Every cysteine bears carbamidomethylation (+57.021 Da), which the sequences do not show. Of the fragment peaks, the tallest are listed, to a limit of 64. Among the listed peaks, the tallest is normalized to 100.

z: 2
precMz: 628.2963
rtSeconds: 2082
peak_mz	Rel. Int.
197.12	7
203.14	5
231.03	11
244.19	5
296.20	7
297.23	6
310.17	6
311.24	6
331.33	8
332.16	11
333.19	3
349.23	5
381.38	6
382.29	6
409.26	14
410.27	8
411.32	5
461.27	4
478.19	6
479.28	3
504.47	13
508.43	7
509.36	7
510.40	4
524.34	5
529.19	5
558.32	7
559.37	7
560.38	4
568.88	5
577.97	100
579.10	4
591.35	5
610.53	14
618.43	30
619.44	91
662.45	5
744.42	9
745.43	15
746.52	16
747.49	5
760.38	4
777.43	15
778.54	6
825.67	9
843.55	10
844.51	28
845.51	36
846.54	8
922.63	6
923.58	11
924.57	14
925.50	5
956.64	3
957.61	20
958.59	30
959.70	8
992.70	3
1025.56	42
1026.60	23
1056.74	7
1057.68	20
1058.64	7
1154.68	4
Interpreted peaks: 349.23 (y3 +MAK), 478.19 (y4 +E), 591.35 (y5 +I), 296.20 (y5 2+), 662.45 (y6 +A), 777.43 (y7 +D), 924.57 (y8 +F), 1025.56 (y9 +T), 1154.68 (y10 +E), 577.97 (y10 2+), 231.03 (b2 +TE), 332.16 (b3 +T), 479.28 (b4 +F), 504.47 (y9-H2O 2+), 203.14 (a2), 619.44 (p-H2O 2+), 925.50 (y8 M+1), 1026.60 (y9 M+1)
Assignment: TETFDAIEMAK
Probability correct: 0.99
Other contenders: n/a
Modified residues: none
Calculated monoisotopic mass: 1254.5802 Da
Precursor neutral mass: 1254.578 Da
Specificity: one end was not made by the enzyme
Residues the ladder does not order: M9-K11

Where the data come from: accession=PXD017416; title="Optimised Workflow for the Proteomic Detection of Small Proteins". organism=Bacillus subtilis subsp. subtilis str. 168. Sample conditions: strain: 168 trp+; material: cells (intracellular proteins); extract: Lys-C digest; method: LTQ Orbitrap Elite, CID. Fragmentation technique: CID. Fragments were measured at unit resolution, so match them within 0.5 m/z.